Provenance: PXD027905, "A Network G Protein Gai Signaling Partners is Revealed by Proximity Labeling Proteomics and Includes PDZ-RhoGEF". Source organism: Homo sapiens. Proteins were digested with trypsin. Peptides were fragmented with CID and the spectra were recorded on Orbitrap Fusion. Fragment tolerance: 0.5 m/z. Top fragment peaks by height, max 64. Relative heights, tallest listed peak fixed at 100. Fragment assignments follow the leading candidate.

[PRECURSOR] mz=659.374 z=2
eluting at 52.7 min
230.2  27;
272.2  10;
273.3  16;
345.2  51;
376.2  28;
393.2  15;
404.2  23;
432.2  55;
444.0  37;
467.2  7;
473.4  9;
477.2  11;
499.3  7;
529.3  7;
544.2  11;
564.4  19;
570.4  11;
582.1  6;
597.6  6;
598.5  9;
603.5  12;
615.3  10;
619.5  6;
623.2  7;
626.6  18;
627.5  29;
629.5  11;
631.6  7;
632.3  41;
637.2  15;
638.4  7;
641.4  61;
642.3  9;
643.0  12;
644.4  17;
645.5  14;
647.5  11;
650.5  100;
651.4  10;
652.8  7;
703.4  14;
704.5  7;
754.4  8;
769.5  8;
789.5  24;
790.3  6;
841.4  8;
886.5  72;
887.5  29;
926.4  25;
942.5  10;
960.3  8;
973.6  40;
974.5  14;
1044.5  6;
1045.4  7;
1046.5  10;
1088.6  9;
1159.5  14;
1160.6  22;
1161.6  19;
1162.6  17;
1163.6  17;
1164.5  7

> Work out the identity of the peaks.
345.2 (b1+), 376.2 (y1+), 404.2 (a2+), 432.2 (b2+), 444.0 (y6++), 477.2 (y2+), 529.3 (b3+), 564.4 (y3+), 650.5 (p-H2O++), 754.4 (b5+), 789.5 (y5+), 790.3 (y5+ isotope), 841.4 (b6+), 886.5 (y6+), 887.5 (y6+ isotope), 942.5 (b7+), 973.6 (y7+), 974.5 (y7+ isotope)

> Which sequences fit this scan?
#1 (tmt)-DSPPQSTK(tmt) (near certain, 99%)

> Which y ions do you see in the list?
y1, y2, y3, y5, y6 and y7.

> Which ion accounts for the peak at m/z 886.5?
Assignment for m/z 886.5: y6+, i.e. the last 6 residues (PPQSTK), charge 1+.